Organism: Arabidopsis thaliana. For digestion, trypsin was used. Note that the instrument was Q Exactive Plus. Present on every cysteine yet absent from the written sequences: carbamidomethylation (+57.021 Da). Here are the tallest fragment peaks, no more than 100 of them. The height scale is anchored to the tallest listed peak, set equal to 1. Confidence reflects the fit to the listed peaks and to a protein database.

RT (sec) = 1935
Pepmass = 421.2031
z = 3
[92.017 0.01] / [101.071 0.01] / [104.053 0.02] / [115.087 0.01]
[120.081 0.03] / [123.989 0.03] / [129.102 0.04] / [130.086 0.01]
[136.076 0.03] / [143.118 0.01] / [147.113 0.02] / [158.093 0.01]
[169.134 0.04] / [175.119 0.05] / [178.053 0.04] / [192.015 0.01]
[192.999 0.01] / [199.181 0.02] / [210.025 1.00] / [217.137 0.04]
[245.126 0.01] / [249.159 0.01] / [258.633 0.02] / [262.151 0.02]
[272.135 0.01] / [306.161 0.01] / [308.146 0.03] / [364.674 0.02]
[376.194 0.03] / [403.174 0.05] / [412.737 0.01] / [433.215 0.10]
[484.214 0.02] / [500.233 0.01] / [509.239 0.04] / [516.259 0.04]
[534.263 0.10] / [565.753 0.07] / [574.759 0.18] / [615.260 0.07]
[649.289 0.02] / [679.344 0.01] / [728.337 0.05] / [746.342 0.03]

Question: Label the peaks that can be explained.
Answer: 104.053 [immonium M] | 158.093 [y1-NH3] | 175.119 [y1] | 217.137 [a2] | 245.126 [y2-NH3] | 258.633 [b4²⁺] | 262.151 [y2] | 364.674 [b6²⁺] | 376.194 [y3] | 403.174 [int MRD] | 433.215 [y4] | 484.214 [int RDPD] | 500.233 [y9-H2O²⁺] | 509.239 [y9²⁺] | 516.259 [b4] | 534.263 [y5] | 565.753 [y10-H2O²⁺] | 574.759 [y10²⁺] | 649.289 [y6] | 728.337 [b6] | 746.342 [y7]

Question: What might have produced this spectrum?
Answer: {"IMRDPDTGNSR": 0.99}